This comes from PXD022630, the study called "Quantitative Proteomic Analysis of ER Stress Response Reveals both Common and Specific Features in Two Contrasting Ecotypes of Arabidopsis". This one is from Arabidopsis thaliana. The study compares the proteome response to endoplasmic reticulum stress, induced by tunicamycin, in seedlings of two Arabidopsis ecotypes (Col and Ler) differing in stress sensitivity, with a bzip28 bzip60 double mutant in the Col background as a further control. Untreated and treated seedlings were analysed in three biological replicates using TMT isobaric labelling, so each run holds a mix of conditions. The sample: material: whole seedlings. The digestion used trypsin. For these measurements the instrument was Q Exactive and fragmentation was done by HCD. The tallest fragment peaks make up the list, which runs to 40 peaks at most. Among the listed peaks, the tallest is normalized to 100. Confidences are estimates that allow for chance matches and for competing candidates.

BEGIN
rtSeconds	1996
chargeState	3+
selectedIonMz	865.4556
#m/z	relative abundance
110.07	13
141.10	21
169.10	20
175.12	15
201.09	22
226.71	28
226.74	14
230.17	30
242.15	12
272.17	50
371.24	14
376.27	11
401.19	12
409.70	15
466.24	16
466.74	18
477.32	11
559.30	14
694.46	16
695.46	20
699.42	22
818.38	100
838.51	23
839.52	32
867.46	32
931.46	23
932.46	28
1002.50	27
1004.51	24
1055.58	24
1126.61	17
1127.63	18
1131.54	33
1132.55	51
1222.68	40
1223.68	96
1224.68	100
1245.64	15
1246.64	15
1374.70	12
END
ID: [TMT6plex]-SNQGSDLAELQPASEGSPLLVPR
Match probability: 99%
Formula: C108[13C]4H185N30[15N]O39; Calculated mass: 2593.3550 Da; Error: -3.9 ppm; Backbone bonds with an ion: 11 of 22; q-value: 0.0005; Peptide ends: one end was not made by the enzyme; Order taken from the database: S1-Q3, G4-D6, L10-Q11, P12-E15, G16-S17, P18-L20
Annotation: {"y1": 175.12, "y2": 272.17, "y3": 371.24, "y6": 694.46, "y8": 838.51, "y12": 1222.68, "b3": 559.30, "b6": 818.38, "b7": 931.46, "b8": 1002.50, "b9": 1131.54, "intact tag": 230.17}